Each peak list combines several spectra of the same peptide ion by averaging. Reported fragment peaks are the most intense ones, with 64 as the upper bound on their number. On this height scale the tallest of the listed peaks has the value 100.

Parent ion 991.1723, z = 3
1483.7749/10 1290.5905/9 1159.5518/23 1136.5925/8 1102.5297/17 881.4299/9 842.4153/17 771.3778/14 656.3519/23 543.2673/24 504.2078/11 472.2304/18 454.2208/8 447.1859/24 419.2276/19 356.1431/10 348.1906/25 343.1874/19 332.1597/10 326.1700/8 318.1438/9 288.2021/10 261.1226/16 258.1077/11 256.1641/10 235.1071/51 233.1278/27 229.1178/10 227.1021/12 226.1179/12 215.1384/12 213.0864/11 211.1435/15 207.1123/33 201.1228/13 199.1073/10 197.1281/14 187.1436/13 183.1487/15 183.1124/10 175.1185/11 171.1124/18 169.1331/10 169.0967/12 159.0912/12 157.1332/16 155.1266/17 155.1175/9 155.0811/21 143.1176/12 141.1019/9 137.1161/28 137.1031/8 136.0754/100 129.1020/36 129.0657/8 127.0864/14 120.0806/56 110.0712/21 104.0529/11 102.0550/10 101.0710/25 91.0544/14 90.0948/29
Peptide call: YAIALNLER[+10.0083]DSVGAVVMGPYADLAEGMK[+8.0142], firm, 99%
Bond coverage: 14 of 27
Order taken from the database: Y1-A2, L5-A14, P19-Y20, G26-M27
Annotated peaks: 102.0550 = E immonium; 104.0529 = M immonium; 136.0754 = Y immonium; 137.1161 = y1-H2O; 155.1266 = y1; 207.1123 = a2; 235.1071 = b2; 256.1641 = int(AIA); 258.1077 = int(AEG); 318.1438 = int(GPY); 332.1597 = int(PYA); 343.1874 = y3; 348.1906 = b3; 419.2276 = b4; 447.1859 = int(PYAD); 454.2208 = y4-H2O; 472.2304 = y4; 543.2673 = y5; 656.3519 = y6; 771.3778 = y7; 842.4153 = y8; 1102.5297 = y10; 1159.5518 = y11; 1290.5905 = y12; 1483.7749 = b14

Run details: The sample was prepared from Escherichia coli. Precursor fragmentation: HCD.